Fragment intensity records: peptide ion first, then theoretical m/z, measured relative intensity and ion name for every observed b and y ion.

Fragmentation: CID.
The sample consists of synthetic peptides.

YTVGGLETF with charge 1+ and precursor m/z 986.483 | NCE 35
  <364.187, 2> = b3
  <396.177, 4> = y3
  <421.208, 2> = b4
  <478.230, 4> = b5
  <509.261, 4> = y4
  <566.282, 5> = y5
  <591.314, 36> = b6
  <623.304, 52> = y6
  <720.356, 88> = b7
  <722.372, 89> = y7
  <821.404, 100> = b8
  <823.420, 6> = y8

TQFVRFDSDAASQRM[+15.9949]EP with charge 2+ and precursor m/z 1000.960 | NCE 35
  <377.182, 1> = b3
  <453.211, 1> = y8^2
  <476.250, 2> = b4
  <510.724, 1> = y9^2
  <548.250, 1> = y4
  <554.240, 1> = y10^2
  <584.275, 1> = b10^2
  <619.794, 1> = b11^2
  <632.352, 4> = b5
  <676.308, 1> = y5
  <727.339, 2> = b13^2
  <763.339, 4> = y13^2
  <763.340, 4> = y6
  <779.420, 2> = b6
  <805.390, 17> = b14^2
  <834.377, 6> = y7
  <878.907, 3> = b15^2
  <886.407, 2> = y15^2
  <894.447, 97> = b7
  <905.415, 59> = y8
  <943.429, 57> = b16^2
  <981.479, 2> = b8
  <1020.441, 1> = y9
  <1096.506, 100> = b9
  <1107.474, 44> = y10
  <1167.543, 5> = b10
  <1222.500, 2> = y11
  <1238.580, 6> = b11
  <1325.612, 2> = b12
  <1369.569, 2> = y12
  <1453.671, 2> = b13
  <1609.772, 2> = b14
  <1756.807, 1> = b15

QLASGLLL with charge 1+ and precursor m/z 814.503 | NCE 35
  <242.150, 1> = b2
  <245.186, 2> = y2
  <313.187, 2> = b3
  <358.270, 9> = y3
  <400.219, 4> = b4
  <415.292, 3> = y4
  <457.241, 15> = b5
  <502.324, 13> = y5
  <570.325, 31> = b6
  <573.361, 10> = y6
  <683.409, 100> = b7
  <686.445, 6> = y7

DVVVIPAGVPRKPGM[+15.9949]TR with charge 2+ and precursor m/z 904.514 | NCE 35
  <276.167, 1> = y2
  <314.171, 10> = b3
  <413.239, 16> = b4
  <480.223, 2> = y4
  <526.324, 5> = b5
  <529.300, 1> = y9^2
  <552.332, 1> = b11^2
  <557.811, 2> = y10^2
  <577.276, 4> = y5
  <593.330, 3> = y11^2
  <616.380, 1> = b12^2
  <623.376, 1> = b6
  <641.856, 10> = y12^2
  <664.906, 1> = b13^2
  <694.413, 1> = b7
  <698.398, 4> = y13^2
  <705.371, 5> = y6
  <751.435, 3> = b8
  <797.466, 7> = y15^2
  <817.458, 5> = b16^2
  <847.001, 100> = y16^2
  <850.503, 28> = b9
  <861.472, 7> = y7
  <947.556, 2> = b10
  <958.525, 3> = y8
  <1057.594, 1> = y9
  <1103.657, 7> = b11
  <1114.615, 1> = y10
  <1185.652, 1> = y11
  <1231.752, 10> = b12
  <1282.705, 9> = y12
  <1328.805, 1> = b13
  <1385.826, 1> = b14
  <1395.789, 1> = y13
  <1494.857, 1> = y14
  <1532.862, 1> = b15
  <1633.909, 3> = b16
  <1692.994, 1> = y16

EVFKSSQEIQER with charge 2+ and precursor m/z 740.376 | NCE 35
  <229.118, 2> = b2
  <304.162, 3> = y2
  <376.187, 3> = b3
  <432.220, 13> = y3
  <445.222, 1> = y7^2
  <468.227, 1> = b8^2
  <488.738, 1> = y8^2
  <504.282, 3> = b4
  <545.304, 17> = y4
  <552.786, 27> = y9^2
  <591.314, 5> = b5
  <626.320, 66> = y10^2
  <653.320, 1> = b11^2
  <674.347, 13> = y5
  <675.854, 12> = y11^2
  <678.346, 2> = b6
  <802.405, 10> = y6
  <806.404, 2> = b7
  <889.437, 38> = y7
  <935.447, 3> = b8
  <976.469, 100> = y8
  <1048.531, 3> = b9
  <1104.564, 11> = y9
  <1176.589, 2> = b10
  <1251.633, 5> = y10
  <1305.632, 2> = b11

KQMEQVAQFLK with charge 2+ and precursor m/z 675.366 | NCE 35
  <257.161, 7> = b2
  <260.197, 14> = y2
  <323.155, 1> = b5^2
  <353.218, 1> = y6^2
  <388.201, 6> = b3
  <407.265, 28> = y3
  <408.208, 8> = b7^2
  <417.248, 2> = y7^2
  <472.237, 6> = b8^2
  <517.244, 18> = b4
  <535.324, 20> = y4
  <545.771, 13> = b9^2
  <547.289, 2> = y9^2
  <602.313, 88> = b10^2
  <606.361, 60> = y5
  <611.318, 20> = y10^2
  <645.302, 8> = b5
  <705.429, 31> = y6
  <744.371, 21> = b6
  <815.408, 19> = b7
  <833.488, 34> = y7
  <943.467, 26> = b8
  <962.531, 40> = y8
  <1090.535, 27> = b9
  <1093.571, 100> = y9
  <1203.619, 42> = b10
  <1221.630, 59> = y10

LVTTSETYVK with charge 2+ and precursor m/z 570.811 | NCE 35
  <213.160, 22> = b2
  <246.181, 1> = y2
  <314.207, 6> = b3
  <363.687, 1> = y6^2
  <409.245, 3> = y3
  <414.211, 1> = y7^2
  <415.255, 2> = b4
  <464.735, 12> = y8^2
  <502.287, 1> = b5
  <510.292, 3> = y4
  <514.269, 1> = y9^2
  <631.330, 1> = b6
  <639.335, 5> = y5
  <726.367, 9> = y6
  <732.377, 1> = b7
  <827.415, 12> = y7
  <895.441, 1> = b8
  <928.462, 100> = y8
  <994.509, 4> = b9
  <1027.531, 1> = y9

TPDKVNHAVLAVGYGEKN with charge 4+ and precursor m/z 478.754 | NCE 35
  <195.603, 1> = y3^2
  <199.108, 1> = b2
  <224.114, 4> = y4^2
  <261.156, 2> = y2
  <264.805, 1> = b7^3
  <271.153, 1> = b5^2
  <288.484, 1> = b8^3
  <305.645, 28> = y5^2
  <314.135, 1> = b3
  <321.507, 1> = b9^3
  <328.174, 1> = b6^2
  <334.156, 38> = y6^2
  <359.201, 1> = b10^3
  <382.880, 3> = b11^3
  <383.690, 7> = y7^2
  <390.198, 9> = y3
  <396.704, 1> = b7^2
  <415.903, 8> = b12^3
  <419.209, 1> = y8^2
  <432.222, 1> = b8^2
  <434.910, 33> = b13^3
  <442.230, 1> = b4
  <447.220, 78> = y4
  <489.265, 9> = b14^3
  <490.928, 1> = y14^3
  <508.272, 14> = b15^3
  <525.285, 1> = y10^2
  <533.626, 1> = y15^3
  <538.298, 4> = b10^2
  <551.286, 3> = b16^3
  <571.969, 1> = y16^3
  <573.817, 52> = b11^2
  <593.984, 15> = b17^3
  <604.320, 1> = y17^3
  <610.283, 18> = y5
  <623.351, 56> = b12^2
  <651.862, 100> = b13^2
  <655.341, 1> = b6
  <667.305, 20> = y6
  <733.394, 8> = b14^2
  <761.904, 1> = b15^2
  <766.373, 1> = y7
  <792.400, 1> = b7
  <799.936, 1> = y15^2
  <826.426, 6> = b16^2
  <837.410, 1> = y8
  <863.437, 1> = b8
  <1245.695, 1> = b12